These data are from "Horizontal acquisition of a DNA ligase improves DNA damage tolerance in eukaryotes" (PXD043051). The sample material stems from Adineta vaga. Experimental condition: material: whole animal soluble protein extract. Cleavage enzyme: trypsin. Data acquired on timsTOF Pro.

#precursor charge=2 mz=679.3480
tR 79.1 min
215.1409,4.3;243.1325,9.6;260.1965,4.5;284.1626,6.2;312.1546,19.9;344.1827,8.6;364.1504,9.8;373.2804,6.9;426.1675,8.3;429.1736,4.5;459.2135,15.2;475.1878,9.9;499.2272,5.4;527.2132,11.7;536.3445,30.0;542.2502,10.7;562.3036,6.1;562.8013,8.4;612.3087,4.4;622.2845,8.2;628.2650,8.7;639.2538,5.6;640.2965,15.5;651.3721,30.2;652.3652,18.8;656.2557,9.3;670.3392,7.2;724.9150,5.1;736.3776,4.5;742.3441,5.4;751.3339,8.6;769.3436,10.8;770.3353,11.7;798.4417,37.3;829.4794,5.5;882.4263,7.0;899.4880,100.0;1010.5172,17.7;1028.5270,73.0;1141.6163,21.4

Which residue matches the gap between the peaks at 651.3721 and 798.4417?
Here the gap is 147.0696, a match for phenylalanine (F) with its residue mass of 147.0684.

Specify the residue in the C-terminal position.
Lysine, symbol K.

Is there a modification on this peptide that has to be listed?
No modification to report.

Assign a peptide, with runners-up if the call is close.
{"DTIETFDYLIK": 0.99}

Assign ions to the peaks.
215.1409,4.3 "int(TI)";243.1325,9.6 "int(IE)";260.1965,4.5 "y2";284.1626,6.2 "unknown";312.1546,19.9 "b3-H2O";344.1827,8.6 "int(TIE)";364.1504,9.8 "int(TFD)";373.2804,6.9 "y3";426.1675,8.3 "int(FDY)";429.1736,4.5 "unknown";459.2135,15.2 "b4";475.1878,9.9 "unknown";499.2272,5.4 "unknown";527.2132,11.7 "int(TFDY)";536.3445,30.0 "y4";542.2502,10.7 "b5-H2O";562.3036,6.1 "y9-H2O++";562.8013,8.4 "y9-NH3++";612.3087,4.4 "unknown";622.2845,8.2 "unknown";628.2650,8.7 "unknown";639.2538,5.6 "unknown";640.2965,15.5 "unknown";651.3721,30.2 "y5";652.3652,18.8 "unknown";656.2557,9.3 "unknown";670.3392,7.2 "precursor-H2O++";724.9150,5.1 "unknown";736.3776,4.5 "unknown";742.3441,5.4 "unknown";751.3339,8.6 "unknown";769.3436,10.8 "unknown";770.3353,11.7 "unknown";798.4417,37.3 "y6";829.4794,5.5 "unknown";882.4263,7.0 "unknown";899.4880,100.0 "y7";1010.5172,17.7 "y8-H2O";1028.5270,73.0 "y8";1141.6163,21.4 "y9"

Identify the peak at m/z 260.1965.
The peak at m/z 260.1965 is assigned to y2, which represents the last 2 residues (IK), charge 1+.

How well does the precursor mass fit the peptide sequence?
Calc. m/z 679.3479, error +0.1 ppm.